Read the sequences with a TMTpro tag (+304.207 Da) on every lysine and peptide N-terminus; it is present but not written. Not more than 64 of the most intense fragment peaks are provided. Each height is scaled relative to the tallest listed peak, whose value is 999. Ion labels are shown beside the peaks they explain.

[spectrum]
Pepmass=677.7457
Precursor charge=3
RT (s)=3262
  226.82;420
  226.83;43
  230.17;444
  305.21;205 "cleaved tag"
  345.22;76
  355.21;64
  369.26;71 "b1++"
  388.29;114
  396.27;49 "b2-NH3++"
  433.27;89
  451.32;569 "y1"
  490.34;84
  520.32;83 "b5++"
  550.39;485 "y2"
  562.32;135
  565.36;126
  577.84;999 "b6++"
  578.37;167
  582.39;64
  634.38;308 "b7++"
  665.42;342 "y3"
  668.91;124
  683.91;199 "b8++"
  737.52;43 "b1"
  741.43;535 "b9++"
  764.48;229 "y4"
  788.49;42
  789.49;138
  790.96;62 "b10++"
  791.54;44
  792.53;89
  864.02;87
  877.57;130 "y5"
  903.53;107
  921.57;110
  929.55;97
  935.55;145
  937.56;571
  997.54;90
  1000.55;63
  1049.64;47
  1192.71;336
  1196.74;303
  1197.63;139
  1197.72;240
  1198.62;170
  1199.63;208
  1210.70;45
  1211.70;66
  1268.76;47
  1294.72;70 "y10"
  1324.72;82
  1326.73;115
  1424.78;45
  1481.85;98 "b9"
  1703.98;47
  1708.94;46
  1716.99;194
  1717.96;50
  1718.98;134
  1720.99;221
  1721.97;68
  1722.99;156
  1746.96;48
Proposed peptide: KAGSSDIVDVK (99%)
PTMs: only the fixed ones | Monoisotopic mass: 2030.2193 Da | Mass error: -2.0 ppm | Bond coverage: 7 of 10

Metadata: enzyme=trypsin. Acquired on Orbitrap Fusion Lumos.